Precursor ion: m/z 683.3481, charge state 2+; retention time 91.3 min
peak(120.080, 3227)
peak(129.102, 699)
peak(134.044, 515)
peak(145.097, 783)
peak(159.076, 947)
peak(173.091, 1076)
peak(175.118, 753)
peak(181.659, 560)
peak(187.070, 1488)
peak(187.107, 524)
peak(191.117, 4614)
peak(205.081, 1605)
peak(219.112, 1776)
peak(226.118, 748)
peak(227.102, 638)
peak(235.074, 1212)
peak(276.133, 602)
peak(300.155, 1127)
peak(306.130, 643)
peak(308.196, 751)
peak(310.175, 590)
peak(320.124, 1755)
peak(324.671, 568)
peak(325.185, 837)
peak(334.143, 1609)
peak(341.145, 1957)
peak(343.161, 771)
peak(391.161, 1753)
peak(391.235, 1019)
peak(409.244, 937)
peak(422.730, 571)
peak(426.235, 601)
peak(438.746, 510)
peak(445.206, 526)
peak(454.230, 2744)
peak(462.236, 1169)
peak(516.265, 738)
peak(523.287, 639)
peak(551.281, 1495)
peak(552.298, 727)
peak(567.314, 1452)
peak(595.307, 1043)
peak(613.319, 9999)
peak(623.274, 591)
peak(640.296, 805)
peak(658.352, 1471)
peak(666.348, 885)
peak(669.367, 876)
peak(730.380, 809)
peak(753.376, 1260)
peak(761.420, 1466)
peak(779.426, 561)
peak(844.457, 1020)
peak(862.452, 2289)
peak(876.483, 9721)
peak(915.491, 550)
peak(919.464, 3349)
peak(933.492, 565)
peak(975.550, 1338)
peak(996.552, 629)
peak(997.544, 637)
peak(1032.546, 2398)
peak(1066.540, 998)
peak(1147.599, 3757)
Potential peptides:
  M[Oxidation]SVLGPLGESFGR [highly likely]
Modifications: oxidation on M1; Elemental formula: C59H96N16O19S; Calculated mass: 1364.6758 Da; Precursor mass error: +4.3 ppm; Bond coverage: 4 of 12; Taxon: Mycobacterium tuberculosis
What each peak is: 120.080 (F immonium), 175.118 (y1), 235.074 (b2), 334.143 (b3), 919.464 (y9), 1032.546 (y10)
Probably co-isolated: AFGDVPLNLEYK, 2+, precursor 683.36. Ions: 219.112 (b2), 276.133 (b3), 310.175 (y2), 391.161 (b4), 552.298 (y4), 666.348 (y5), 779.426 (y6), 876.483 (y7), 975.550 (y8), 1147.599 (y10)

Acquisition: The sample was prepared from Mycobacterium tuberculosis H37Rv. Proteins were digested with trypsin. Source instrument: Orbitrap Eclipse.